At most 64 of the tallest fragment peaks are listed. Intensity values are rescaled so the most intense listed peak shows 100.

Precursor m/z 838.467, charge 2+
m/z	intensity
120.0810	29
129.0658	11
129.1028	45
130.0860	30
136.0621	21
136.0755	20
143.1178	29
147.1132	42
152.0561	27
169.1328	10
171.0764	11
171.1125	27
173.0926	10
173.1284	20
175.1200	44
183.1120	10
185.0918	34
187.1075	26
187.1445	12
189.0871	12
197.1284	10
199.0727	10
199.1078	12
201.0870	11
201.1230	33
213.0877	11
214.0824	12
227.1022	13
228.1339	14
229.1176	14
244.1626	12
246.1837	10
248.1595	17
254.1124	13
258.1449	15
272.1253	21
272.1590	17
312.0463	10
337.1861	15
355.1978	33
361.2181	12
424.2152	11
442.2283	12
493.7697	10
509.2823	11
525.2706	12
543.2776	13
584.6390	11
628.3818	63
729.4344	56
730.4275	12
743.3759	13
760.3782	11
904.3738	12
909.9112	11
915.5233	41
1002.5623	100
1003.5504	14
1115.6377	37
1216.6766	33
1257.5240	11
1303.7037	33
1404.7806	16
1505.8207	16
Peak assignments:
1002.5623: y9
628.3818: y6
729.4344: y7
175.1200: y1
915.5233: y8
1115.6377: y10
201.1230: int VT
1216.6766: y11
1303.7037: y12
355.1978: b4-H2O
143.1178: a2
171.1125: b2
187.1075: int SV
173.1284: int VT-CO
272.1590: b3
1505.8207: y14
1404.7806: y13
258.1449: int VAS
543.2776: b6-H2O
361.2181: y3
199.1078: int TP
189.0871: int TS
442.2283: b5-H2O
244.1626: a3
171.0764: int TS-H2O
183.1120: int VT-H2O
169.1328: int PV-CO
197.1284: int PV
Possible peptides:
#1 AVTTSTLSK[+58.0055]TPVASVR	75%

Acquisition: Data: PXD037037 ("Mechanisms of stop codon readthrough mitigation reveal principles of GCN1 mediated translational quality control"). The study's record names Caenorhabditis elegans and Homo sapiens. The digestion used trypsin. Spectra from Q Exactive HF, fragmentation method HCD.